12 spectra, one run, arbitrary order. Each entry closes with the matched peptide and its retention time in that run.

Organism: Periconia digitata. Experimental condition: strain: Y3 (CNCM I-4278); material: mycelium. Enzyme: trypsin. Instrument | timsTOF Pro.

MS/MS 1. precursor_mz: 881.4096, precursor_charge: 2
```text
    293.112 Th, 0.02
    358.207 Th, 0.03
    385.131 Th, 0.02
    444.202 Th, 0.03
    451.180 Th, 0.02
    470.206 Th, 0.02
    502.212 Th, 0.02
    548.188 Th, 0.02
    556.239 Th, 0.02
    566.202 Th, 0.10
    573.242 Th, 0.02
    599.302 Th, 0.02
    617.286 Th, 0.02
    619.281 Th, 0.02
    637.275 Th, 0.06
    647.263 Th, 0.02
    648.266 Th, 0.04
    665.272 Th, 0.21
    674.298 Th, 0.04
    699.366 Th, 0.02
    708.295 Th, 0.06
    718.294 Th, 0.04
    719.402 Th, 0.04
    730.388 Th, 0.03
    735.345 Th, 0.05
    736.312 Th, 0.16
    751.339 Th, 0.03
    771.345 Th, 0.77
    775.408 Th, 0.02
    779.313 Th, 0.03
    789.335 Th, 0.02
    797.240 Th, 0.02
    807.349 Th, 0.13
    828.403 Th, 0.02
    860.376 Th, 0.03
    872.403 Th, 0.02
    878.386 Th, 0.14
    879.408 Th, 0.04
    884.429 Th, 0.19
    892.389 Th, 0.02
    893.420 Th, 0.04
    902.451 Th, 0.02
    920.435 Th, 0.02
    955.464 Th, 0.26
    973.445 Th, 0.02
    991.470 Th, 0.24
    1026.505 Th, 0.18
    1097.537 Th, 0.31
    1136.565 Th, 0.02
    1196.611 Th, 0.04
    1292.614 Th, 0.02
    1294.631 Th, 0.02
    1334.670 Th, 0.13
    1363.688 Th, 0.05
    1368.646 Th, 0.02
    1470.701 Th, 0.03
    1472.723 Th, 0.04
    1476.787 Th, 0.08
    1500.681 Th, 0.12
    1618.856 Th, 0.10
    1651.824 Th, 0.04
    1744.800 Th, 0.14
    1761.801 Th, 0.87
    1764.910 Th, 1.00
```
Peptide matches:
1) YETGDVAAALPGFYC(cam)K, confident
Peak annotations:
470.206,y(3)
674.298,y(5)
771.345,y(6)
884.429,y(7)
955.464,y(8)
1026.505,y(9)
1097.537,y(10)
1196.611,y(11)
1368.646,y(13)
735.345,y(14)^2
293.112,b(2)
451.180,b(4)
566.202,b(5)
665.272,b(6)
736.312,b(7)
807.349,b(8)
878.386,b(9)
991.470,b(10)
1292.614,b(13)
548.188,b(5)-H2O
647.263,b(6)-H2O
718.294,b(7)-H2O
789.335,b(8)-H2O
860.376,b(9)-H2O
973.445,b(10)-H2O
872.403,prec-H2O^2
1761.801,prec
RT: 33.1 min

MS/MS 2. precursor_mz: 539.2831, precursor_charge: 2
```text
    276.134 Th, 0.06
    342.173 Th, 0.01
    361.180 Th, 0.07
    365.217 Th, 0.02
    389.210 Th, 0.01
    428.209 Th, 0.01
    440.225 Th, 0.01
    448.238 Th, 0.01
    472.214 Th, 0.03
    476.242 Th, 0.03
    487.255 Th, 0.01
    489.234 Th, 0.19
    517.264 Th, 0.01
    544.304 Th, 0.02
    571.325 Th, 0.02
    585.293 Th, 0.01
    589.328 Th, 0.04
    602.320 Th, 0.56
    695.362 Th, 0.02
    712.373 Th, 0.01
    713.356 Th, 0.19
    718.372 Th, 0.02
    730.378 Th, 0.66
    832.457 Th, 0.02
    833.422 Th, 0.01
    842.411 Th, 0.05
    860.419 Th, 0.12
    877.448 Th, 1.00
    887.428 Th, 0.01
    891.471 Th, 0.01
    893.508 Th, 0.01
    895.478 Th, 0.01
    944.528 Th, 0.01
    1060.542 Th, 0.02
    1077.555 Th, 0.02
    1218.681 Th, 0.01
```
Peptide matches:
1) SLFQLQGER, confident
Peak annotations:
361.180,y(3)
489.234,y(4)
602.320,y(5)
730.378,y(6)
877.448,y(7)
476.242,b(4)
589.328,b(5)
472.214,y(4)-NH3
585.293,y(5)-NH3
712.373,y(6)-H2O
713.356,y(6)-NH3
860.419,y(7)-NH3
487.255,y(8)-NH3^2
571.325,b(5)-H2O
1077.555,prec
276.134,int. FQ
428.209,int. LQGE
RT: 25.7 min

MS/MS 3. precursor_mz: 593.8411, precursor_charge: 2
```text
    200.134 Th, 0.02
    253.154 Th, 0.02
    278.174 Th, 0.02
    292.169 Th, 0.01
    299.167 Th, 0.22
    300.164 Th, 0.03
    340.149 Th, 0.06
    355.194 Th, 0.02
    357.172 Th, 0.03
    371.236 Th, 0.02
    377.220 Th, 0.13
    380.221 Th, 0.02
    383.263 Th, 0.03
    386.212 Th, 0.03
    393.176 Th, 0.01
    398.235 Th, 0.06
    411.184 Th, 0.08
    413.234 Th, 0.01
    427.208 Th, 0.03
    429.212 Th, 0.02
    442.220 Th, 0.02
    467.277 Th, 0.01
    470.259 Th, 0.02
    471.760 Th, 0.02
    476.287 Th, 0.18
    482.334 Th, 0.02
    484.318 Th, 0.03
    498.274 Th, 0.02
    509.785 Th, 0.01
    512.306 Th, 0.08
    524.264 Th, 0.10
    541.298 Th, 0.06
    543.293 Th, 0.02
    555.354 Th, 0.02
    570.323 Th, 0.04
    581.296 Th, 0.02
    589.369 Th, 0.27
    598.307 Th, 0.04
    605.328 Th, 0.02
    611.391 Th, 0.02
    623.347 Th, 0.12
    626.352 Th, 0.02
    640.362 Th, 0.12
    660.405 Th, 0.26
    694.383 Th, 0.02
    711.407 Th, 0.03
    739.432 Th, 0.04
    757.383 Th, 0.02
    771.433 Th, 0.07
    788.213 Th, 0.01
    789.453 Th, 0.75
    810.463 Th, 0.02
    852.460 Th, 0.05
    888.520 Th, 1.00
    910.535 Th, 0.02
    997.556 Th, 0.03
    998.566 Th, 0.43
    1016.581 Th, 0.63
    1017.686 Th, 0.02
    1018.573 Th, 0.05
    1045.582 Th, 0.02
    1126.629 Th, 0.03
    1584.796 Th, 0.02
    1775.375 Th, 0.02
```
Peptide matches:
1) AVQVEALVVMK, confident
Peak annotations:
377.220,y(3)
476.287,y(4)
589.369,y(5)
660.405,y(6)
789.453,y(7)
888.520,y(8)
1016.581,y(9)
299.167,b(3)
398.235,b(4)
598.307,b(6)
711.407,b(7)
810.463,b(8)
771.433,y(7)-H2O
998.566,y(9)-H2O
380.221,b(4)-H2O
581.296,b(6)-NH3
694.383,b(7)-NH3
570.323,a(6)
357.172,int. QVE
383.263,int. ALVV
413.234,int. VEAL
RT: 30.6 min

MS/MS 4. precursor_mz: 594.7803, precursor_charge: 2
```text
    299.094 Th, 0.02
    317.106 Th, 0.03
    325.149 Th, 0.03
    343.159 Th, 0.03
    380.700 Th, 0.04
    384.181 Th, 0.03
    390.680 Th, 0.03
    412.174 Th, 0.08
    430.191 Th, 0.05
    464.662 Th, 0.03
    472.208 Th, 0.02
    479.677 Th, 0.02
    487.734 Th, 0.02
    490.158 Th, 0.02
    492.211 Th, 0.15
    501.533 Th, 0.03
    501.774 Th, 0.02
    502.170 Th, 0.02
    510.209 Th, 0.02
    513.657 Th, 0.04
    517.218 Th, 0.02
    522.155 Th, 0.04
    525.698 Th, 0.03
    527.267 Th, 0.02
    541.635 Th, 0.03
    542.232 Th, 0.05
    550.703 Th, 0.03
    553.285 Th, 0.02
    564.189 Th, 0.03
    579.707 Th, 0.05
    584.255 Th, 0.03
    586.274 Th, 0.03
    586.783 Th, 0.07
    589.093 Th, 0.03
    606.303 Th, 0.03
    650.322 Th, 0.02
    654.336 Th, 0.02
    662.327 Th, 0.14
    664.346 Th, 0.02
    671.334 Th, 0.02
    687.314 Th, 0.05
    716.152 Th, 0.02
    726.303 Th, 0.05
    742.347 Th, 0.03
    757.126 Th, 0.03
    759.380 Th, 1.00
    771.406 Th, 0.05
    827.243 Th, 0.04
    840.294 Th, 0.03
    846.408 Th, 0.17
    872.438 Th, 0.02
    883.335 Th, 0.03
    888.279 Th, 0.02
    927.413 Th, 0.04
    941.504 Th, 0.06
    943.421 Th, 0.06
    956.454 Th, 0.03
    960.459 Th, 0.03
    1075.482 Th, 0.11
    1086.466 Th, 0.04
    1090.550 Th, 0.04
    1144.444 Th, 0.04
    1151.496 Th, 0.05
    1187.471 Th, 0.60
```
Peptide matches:
1) LDNSPGLMADR, confident
Peak annotations:
662.327,y(6)
759.380,y(7)
846.408,y(8)
960.459,y(9)
1075.482,y(10)
343.159,b(3)
430.191,b(4)
742.347,y(7)-NH3
943.421,y(9)-NH3
325.149,b(3)-H2O
586.274,prec-NH3^2
317.106,int. DNS
RT: 17.5 min

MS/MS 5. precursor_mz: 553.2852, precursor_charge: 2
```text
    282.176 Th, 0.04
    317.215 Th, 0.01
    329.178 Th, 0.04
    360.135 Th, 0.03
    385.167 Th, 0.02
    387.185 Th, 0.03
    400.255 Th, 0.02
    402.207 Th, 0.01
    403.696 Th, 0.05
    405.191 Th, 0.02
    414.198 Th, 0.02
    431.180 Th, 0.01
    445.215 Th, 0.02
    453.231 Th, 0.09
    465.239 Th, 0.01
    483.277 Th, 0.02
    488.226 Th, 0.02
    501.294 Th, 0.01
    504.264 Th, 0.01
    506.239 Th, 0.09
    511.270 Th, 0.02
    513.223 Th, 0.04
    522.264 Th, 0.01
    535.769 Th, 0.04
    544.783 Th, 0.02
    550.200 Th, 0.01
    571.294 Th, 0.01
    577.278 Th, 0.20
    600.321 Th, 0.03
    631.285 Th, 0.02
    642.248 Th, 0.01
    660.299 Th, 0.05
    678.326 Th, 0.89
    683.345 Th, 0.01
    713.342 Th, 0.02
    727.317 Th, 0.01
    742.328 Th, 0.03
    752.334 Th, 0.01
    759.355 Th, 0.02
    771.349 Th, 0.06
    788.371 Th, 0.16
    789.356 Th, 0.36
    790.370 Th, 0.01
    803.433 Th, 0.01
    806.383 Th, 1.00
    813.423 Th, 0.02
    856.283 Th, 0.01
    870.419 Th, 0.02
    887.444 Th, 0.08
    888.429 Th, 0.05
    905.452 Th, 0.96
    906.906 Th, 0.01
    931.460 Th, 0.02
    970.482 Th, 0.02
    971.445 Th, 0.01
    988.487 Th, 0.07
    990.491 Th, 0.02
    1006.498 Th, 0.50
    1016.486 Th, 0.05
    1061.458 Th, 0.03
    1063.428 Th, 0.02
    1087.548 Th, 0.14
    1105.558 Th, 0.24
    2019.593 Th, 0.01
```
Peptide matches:
1) VTVQTATEEK, confident
Peak annotations:
405.191,y(3)
506.239,y(4)
577.278,y(5)
678.326,y(6)
806.383,y(7)
403.696,y(7)^2
905.452,y(8)
453.231,y(8)^2
1006.498,y(9)
387.185,y(3)-H2O
788.371,y(7)-H2O
789.356,y(7)-NH3
887.444,y(8)-H2O
888.429,y(8)-NH3
988.487,y(9)-H2O
282.176,b(3)-H2O
329.178,int. TVQ
360.135,int. TEE
RT: 9.9 min

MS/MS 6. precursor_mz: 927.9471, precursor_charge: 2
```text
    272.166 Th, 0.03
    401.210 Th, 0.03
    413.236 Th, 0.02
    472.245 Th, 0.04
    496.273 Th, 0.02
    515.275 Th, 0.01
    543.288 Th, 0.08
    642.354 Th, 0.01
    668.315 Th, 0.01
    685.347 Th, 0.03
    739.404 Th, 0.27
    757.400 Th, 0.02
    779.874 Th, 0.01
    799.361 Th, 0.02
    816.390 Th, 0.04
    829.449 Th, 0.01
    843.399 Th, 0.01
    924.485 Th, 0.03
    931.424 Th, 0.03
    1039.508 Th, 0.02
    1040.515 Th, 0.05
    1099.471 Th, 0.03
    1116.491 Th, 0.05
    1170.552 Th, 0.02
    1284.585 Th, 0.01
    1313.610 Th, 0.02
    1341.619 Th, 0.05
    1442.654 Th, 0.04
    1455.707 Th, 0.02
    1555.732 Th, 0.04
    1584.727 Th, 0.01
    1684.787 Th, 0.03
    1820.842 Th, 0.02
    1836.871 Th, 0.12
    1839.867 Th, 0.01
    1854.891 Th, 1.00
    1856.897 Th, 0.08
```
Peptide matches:
1) VAELTGNMDGQPVAAEPR, confident
Peak annotations:
272.166,y(2)
401.210,y(3)
472.245,y(4)
543.288,y(5)
642.354,y(6)
739.404,y(7)
924.485,y(9)
1039.508,y(10)
1170.552,y(11)
1284.585,y(12)
1341.619,y(13)
1442.654,y(14)
1555.732,y(15)
1684.787,y(16)
413.236,b(4)
685.347,b(7)
816.390,b(8)
931.424,b(9)
1116.491,b(11)
496.273,b(5)-H2O
668.315,b(7)-NH3
799.361,b(8)-NH3
1099.471,b(11)-NH3
1854.891,prec
RT: 23.6 min

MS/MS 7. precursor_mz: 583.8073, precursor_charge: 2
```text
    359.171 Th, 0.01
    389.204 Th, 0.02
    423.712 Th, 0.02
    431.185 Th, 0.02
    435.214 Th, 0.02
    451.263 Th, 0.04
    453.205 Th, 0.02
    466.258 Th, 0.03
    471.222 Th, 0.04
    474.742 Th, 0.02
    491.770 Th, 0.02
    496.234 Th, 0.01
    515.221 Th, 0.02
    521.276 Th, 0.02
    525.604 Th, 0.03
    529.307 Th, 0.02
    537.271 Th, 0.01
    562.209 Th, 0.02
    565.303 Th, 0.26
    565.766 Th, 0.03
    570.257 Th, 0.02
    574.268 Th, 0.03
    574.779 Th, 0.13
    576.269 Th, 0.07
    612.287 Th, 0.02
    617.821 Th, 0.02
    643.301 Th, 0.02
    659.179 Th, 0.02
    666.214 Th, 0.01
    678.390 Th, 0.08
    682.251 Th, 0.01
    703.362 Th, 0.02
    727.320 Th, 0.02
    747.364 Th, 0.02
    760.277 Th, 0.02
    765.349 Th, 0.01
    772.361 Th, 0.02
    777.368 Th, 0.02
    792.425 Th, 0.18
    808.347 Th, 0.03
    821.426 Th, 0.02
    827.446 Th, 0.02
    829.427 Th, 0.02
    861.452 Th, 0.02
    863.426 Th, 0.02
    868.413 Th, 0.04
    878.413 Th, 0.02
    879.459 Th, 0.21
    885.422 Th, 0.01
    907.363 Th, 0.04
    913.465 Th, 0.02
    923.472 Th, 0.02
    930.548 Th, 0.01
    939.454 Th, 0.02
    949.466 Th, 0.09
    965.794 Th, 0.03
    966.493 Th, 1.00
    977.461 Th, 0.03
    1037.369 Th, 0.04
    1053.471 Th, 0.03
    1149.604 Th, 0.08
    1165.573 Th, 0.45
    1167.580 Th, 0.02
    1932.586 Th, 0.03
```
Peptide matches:
1) SISSNINLYR, confident
Peak annotations:
451.263,y(3)
565.303,y(4)
678.390,y(5)
792.425,y(6)
879.459,y(7)
966.493,y(8)
829.427,b(8)
861.452,y(7)-H2O
949.466,y(8)-NH3
474.742,y(8)-H2O^2
471.222,b(5)-H2O
RT: 22.0 min

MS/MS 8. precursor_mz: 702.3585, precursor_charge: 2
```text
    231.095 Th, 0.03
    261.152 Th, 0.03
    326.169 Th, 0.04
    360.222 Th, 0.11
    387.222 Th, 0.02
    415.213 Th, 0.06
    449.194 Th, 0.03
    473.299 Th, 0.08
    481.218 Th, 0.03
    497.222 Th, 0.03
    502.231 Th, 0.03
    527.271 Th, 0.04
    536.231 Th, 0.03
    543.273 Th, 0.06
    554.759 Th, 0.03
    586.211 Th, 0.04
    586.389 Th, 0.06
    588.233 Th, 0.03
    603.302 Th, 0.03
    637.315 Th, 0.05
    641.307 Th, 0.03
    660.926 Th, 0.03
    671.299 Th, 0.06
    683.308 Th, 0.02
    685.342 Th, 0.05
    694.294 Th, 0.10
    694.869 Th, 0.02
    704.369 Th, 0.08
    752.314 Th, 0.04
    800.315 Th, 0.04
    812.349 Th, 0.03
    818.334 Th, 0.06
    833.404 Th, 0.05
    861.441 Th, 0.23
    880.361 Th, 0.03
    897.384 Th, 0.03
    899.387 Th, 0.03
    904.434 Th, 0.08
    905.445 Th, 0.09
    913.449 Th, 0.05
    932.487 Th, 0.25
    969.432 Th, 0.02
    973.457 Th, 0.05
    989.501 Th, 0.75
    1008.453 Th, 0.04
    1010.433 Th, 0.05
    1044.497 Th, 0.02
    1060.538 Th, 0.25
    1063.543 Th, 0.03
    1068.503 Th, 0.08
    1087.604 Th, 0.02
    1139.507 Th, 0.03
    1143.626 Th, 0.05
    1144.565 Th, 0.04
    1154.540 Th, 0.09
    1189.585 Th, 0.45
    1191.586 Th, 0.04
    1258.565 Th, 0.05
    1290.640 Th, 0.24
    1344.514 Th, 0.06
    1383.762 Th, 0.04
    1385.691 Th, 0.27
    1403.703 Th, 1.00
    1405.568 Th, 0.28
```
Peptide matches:
1) LTEAGAC(cam)DILVNK, confident
Peak annotations:
261.152,y(2)
360.222,y(3)
473.299,y(4)
586.389,y(5)
861.441,y(7)
932.487,y(8)
989.501,y(9)
1060.538,y(10)
1189.585,y(11)
1290.640,y(12)
415.213,b(4)
543.273,b(6)
818.334,b(8)
1044.497,b(10)
637.315,y(12)-NH3^2
326.169,b(3)-H2O
800.315,b(8)-H2O
387.222,a(4)
1403.703,prec
231.095,int. TE
502.231,int. C(cam)DIL
RT: 24.1 min

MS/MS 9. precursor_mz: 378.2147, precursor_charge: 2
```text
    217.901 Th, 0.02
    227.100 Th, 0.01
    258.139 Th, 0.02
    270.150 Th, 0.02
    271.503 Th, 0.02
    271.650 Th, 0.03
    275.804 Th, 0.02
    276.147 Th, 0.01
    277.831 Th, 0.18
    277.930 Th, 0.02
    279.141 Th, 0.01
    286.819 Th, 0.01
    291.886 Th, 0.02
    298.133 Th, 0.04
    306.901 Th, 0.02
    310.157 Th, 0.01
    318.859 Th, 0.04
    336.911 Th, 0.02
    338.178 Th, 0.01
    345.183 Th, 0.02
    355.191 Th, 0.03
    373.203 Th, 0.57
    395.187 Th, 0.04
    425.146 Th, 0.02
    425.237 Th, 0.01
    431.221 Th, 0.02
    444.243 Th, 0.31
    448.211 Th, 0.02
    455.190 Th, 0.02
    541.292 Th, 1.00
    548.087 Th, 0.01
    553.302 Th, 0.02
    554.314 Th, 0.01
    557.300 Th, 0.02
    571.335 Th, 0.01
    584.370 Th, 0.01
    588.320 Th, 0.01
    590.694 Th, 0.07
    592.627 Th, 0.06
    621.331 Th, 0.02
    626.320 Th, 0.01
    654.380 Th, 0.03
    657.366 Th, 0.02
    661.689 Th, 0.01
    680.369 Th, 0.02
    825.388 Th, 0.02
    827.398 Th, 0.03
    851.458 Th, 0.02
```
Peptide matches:
1) TIPAPEK, fairly confident
Peak annotations:
373.203,y(3)
444.243,y(4)
541.292,y(5)
654.380,y(6)
355.191,y(3)-H2O
RT: 8.1 min

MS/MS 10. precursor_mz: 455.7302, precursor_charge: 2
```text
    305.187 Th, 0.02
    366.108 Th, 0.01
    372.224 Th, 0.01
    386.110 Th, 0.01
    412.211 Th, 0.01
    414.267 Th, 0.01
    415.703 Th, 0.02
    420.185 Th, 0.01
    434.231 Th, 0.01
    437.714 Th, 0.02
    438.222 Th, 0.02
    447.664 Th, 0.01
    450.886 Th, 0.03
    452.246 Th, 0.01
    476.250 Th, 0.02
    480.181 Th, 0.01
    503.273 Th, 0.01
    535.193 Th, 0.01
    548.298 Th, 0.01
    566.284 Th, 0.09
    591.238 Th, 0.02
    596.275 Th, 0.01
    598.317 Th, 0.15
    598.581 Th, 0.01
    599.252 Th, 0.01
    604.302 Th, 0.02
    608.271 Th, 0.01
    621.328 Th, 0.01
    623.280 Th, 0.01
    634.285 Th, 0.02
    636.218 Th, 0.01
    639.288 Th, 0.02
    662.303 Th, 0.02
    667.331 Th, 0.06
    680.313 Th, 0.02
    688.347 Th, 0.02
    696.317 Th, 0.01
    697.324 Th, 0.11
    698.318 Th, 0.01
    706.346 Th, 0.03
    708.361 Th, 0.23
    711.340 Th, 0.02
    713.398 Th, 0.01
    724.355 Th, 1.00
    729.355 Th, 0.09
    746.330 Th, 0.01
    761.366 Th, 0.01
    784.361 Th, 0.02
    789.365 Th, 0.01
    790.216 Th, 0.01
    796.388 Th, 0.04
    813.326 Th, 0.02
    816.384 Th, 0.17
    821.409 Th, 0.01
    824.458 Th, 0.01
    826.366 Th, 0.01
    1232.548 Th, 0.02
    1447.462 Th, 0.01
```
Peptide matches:
1) SVGTNFGTK, confident
Peak annotations:
452.246,y(4)
566.284,y(5)
667.331,y(6)
724.355,y(7)
412.211,y(8)^2
434.231,y(4)-H2O
706.346,y(7)-H2O
746.330,b(8)-H2O
420.185,int. GTNF
RT: 10.6 min

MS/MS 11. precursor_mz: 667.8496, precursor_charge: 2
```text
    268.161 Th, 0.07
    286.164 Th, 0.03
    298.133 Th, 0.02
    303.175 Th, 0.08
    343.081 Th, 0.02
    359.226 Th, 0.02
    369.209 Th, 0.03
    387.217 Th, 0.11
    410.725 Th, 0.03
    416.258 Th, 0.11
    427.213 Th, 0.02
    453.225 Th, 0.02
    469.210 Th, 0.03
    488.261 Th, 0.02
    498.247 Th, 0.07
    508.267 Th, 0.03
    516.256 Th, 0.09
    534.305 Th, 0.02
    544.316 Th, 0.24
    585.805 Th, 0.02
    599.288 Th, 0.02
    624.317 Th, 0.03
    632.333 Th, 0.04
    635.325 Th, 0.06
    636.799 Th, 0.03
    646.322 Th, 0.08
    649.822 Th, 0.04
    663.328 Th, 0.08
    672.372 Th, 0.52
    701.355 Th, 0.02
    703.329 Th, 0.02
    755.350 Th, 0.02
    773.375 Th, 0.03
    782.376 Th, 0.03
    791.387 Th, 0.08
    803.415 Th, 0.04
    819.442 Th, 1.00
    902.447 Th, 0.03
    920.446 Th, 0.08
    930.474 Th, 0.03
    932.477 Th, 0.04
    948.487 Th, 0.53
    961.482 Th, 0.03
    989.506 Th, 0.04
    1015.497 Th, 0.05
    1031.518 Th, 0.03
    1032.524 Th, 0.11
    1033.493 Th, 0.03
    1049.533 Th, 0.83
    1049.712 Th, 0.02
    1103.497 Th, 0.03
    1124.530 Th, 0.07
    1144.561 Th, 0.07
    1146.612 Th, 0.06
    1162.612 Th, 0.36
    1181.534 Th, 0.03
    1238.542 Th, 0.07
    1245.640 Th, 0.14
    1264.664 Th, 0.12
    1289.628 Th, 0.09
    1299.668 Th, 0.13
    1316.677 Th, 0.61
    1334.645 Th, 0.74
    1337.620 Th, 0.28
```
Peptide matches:
1) ATLTEFQQLQR, confident
Peak annotations:
303.175,y(2)
416.258,y(3)
544.316,y(4)
672.372,y(5)
819.442,y(6)
948.487,y(7)
1049.533,y(8)
1162.612,y(9)
632.333,y(10)^2
387.217,b(4)
516.256,b(5)
663.328,b(6)
791.387,b(7)
1032.524,b(9)
930.474,y(7)-H2O
1031.518,y(8)-H2O
1245.640,y(10)-H2O
268.161,b(3)-H2O
369.209,b(4)-H2O
498.247,b(5)-H2O
773.375,b(7)-H2O
1015.497,b(9)-NH3
359.226,a(4)
RT: 25.5 min

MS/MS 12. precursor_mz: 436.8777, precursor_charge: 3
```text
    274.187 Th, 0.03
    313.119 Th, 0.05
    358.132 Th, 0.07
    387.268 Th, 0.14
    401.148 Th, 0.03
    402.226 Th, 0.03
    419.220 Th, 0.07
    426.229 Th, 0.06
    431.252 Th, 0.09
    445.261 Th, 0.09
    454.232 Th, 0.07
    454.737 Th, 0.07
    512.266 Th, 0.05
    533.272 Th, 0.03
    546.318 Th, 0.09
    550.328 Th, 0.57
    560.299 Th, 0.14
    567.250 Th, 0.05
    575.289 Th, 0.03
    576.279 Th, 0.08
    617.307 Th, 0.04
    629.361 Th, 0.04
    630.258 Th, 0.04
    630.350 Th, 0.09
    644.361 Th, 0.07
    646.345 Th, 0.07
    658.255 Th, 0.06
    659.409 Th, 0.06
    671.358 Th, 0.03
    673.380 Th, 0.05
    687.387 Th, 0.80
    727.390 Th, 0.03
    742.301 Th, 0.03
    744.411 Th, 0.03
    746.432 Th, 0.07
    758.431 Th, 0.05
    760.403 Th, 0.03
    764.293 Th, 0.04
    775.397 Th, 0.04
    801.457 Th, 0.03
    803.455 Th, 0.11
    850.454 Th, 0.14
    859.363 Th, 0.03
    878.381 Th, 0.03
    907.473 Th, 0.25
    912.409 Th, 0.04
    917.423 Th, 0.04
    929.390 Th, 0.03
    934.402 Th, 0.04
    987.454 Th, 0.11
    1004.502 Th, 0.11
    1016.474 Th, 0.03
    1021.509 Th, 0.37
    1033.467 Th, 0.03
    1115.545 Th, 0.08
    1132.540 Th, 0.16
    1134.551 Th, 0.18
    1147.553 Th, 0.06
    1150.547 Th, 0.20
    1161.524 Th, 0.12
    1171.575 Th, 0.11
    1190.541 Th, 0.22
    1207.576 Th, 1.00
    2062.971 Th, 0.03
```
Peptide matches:
1) TGENGYHYIVR, confident
Peak annotations:
274.187,y(2)
387.268,y(3)
550.328,y(4)
687.387,y(5)
850.454,y(6)
907.473,y(7)
454.232,y(7)^2
1021.509,y(8)
1150.547,y(9)
1207.576,y(10)
1004.502,y(8)-NH3
1132.540,y(9)-H2O
1190.541,y(10)-NH3
358.132,int. GENG
454.737,y(7)^2 M+1
RT: 12.8 min